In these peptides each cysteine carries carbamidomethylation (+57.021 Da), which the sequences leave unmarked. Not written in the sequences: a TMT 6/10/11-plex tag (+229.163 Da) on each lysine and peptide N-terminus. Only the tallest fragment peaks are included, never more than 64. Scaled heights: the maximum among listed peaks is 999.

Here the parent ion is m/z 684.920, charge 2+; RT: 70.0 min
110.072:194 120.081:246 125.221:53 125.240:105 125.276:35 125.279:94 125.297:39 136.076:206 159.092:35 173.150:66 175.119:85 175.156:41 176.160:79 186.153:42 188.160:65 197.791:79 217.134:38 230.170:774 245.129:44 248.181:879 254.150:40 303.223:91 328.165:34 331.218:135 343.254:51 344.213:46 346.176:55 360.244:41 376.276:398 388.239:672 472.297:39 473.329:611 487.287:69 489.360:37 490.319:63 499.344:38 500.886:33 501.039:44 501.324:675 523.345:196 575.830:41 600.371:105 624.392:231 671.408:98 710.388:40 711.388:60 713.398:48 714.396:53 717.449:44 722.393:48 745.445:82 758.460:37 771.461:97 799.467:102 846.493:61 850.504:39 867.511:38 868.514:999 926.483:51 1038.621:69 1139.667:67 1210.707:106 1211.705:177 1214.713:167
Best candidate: TGIPFTFK (prob. 99%)
Chemical formula: C61[13C]8H107N11[15N]2O15; Calculated monoisotopic mass: 1367.8219 Da; Backbone bonds with an ion: 7 of 7; From protein: glutathione transferase (gstt1a, A0A8C4ZYH5); Protein positions: 28-35; Species: Gadus morhua; Order taken from the database: none
Peaks accounted for: 120.081: imm. F; 217.134: internal PF-CO; 230.170: tag ion; 245.129: internal PF; 303.223: a1; 328.165: internal PFT-H2O; 331.218: b1; 346.176: internal PFT; 360.244: a2; 376.276: y1; 388.239: b2; 473.329: a3; 501.324: b3; 523.345: y2; 624.392: y3; 717.449: a5; 745.445: b5; 771.461: y4; 846.493: b6; 850.504: y5-H2O; 868.514: y5; 1038.621: y7

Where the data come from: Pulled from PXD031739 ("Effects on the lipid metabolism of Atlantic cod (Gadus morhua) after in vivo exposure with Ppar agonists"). The sample is from Gadus morhua. Protease: trypsin. The measurements used Q Exactive as the mass spectrometer and HCD for fragmentation.